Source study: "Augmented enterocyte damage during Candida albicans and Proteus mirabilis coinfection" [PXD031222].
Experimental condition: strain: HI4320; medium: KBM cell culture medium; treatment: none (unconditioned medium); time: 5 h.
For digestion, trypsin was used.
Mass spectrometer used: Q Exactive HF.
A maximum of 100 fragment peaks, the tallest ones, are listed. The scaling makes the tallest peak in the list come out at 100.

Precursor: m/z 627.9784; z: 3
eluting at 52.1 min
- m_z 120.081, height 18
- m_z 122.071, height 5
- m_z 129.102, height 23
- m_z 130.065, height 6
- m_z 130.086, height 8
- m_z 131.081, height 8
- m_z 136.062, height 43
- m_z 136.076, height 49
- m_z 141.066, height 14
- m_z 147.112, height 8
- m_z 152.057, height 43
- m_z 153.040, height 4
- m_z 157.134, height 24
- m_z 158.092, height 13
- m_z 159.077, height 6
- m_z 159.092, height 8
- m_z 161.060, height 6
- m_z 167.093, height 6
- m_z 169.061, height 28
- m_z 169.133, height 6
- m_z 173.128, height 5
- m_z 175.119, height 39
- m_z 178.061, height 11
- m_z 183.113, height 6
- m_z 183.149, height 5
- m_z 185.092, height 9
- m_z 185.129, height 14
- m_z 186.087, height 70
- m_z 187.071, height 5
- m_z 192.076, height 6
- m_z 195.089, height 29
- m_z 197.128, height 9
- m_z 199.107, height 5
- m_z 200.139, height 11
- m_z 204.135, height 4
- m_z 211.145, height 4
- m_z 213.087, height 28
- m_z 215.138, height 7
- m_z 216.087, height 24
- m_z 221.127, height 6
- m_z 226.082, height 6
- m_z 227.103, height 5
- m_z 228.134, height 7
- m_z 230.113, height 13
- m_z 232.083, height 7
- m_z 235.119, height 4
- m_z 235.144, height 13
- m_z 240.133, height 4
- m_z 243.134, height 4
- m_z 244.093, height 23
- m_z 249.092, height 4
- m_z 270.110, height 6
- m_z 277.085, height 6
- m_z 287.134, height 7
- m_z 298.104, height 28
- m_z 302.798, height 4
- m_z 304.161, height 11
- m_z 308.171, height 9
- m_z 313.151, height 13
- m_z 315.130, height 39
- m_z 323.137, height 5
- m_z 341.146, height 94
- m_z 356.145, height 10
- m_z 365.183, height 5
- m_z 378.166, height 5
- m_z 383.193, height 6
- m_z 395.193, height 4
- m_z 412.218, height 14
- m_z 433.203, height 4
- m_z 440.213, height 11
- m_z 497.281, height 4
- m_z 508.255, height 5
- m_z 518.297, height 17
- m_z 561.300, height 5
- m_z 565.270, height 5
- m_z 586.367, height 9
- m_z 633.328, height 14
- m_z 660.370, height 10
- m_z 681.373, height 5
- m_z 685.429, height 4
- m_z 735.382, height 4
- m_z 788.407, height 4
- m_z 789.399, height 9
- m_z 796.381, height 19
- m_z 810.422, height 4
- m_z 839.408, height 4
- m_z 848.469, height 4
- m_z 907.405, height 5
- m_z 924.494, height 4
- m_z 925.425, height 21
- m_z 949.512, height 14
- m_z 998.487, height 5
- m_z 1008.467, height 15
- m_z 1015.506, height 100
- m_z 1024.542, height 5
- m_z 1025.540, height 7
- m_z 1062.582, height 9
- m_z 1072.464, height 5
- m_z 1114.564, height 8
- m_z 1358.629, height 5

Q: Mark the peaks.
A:
175.119 → y1
304.161 → y2
433.203 → y3
561.300 → y4
660.370 → y5
789.399 → y6
1015.506 → y8
508.255 → y8++
1114.564 → y9
186.087 → b2
315.130 → b3
998.487 → y8-NH3
169.061 → b2-NH3
298.104 → b3-NH3
158.092 → a2
287.134 → a3
341.146 → int(PDQ)
356.145 → int(PEE)
440.213 → int(PDQV)

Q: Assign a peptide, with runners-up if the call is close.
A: ANELPDQVPEEVKEER
Estimated probability: 0.99
Further peaks fit a co-eluting peptide: GHLTLQMSTLR (2+), giving b2 195.089, b3 308.171, y6 735.382, y7 848.469, y8 949.512